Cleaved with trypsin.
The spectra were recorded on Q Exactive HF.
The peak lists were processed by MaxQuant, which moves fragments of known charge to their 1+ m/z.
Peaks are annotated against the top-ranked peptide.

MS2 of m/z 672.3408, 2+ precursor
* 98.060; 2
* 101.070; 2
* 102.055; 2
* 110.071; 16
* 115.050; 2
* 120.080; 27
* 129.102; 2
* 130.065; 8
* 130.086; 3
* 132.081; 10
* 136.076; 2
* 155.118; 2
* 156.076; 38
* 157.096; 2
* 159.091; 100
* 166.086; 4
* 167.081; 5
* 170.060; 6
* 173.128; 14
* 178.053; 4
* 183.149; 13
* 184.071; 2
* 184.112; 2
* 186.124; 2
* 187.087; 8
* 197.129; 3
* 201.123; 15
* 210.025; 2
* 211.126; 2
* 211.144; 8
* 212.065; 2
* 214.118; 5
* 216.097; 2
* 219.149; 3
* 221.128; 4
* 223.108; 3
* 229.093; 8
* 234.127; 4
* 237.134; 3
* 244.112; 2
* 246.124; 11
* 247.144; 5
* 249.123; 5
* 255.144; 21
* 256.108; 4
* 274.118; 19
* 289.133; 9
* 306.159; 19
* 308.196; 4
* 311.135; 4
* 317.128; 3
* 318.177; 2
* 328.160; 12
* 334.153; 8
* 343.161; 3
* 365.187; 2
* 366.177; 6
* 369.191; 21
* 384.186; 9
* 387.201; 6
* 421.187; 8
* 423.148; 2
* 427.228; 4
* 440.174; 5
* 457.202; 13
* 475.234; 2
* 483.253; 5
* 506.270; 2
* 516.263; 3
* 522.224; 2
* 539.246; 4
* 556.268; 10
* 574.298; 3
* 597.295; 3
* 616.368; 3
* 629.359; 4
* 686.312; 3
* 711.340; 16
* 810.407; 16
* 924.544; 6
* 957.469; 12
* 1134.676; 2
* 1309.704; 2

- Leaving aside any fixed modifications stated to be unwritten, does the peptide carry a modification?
  No reportable modification.

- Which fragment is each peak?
  156.076 [y1 +H], 255.144 [y2 +V], 384.186 [y3 +E], 483.253 [y4 +V], 597.295 [y5 +N], 711.340 [y6 +N], 810.407 [y7 +V], 957.469 [y8 +F], 201.123 [b2 +IS], 387.201 [b3 +W], 237.134 [y2-H2O], 366.177 [y3-H2O], 369.191 [b3-H2O], 516.263 [b4-H2O], 173.128 [a2], 186.124 [internal VN-CO], 214.118 [internal VN], 219.149 [internal FV-CO], 229.093 [internal NN], 246.124 [internal SW-CO], 247.144 [internal FV], 256.108 [internal SW-H2O], 274.118 [internal SW], 306.159 [internal WF-CO], 328.160 [internal VNN], 334.153 [internal WF], 343.161 [internal NVE], 421.187 [internal SWF], 427.228 [internal VNNV], 457.202 [internal NNVE], 102.055 [E immonium], 110.071 [H immonium], 120.080 [F immonium], 159.091 [W immonium]

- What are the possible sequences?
  ISWFVNNVEVH [secure, 99%]

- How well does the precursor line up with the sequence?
  The m/z calculates to 672.3408, so the error is 0.0 ppm.